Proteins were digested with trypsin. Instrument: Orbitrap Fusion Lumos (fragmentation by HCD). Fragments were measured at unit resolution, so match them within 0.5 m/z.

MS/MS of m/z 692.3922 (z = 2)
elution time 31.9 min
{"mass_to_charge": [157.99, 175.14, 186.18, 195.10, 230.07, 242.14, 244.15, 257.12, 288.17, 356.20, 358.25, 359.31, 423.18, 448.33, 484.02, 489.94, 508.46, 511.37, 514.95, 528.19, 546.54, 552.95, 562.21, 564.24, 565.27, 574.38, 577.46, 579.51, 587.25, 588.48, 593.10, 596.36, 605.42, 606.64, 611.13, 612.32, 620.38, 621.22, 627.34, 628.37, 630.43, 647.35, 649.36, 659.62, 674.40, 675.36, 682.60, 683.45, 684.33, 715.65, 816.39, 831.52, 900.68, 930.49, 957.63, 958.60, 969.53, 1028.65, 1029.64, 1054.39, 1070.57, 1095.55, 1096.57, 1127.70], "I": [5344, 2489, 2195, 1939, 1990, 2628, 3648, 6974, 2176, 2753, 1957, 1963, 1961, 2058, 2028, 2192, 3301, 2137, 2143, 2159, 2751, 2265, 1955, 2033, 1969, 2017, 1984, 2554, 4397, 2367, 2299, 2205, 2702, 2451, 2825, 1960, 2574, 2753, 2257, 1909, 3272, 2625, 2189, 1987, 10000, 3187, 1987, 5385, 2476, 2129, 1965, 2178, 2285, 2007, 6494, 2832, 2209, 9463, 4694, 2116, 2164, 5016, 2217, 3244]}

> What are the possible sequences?
[Carbamyl]-NVVAGANPMVLKK [85%]; alternatively another sequence or form [15%]

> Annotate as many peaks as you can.
b1: 157.99
b2: 257.12
b3: 356.20
y6^2: 358.25
y10^2: 514.95
parent-18^2: 683.45
y8: 900.68
y9: 957.63
y9 13C: 958.60
y10: 1028.65
y10 13C: 1029.64
y11: 1127.70

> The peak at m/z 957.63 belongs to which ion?
You are looking at y9 at m/z 957.63, which corresponds to the last 9 residues (GANPMVLKK), charge 1+.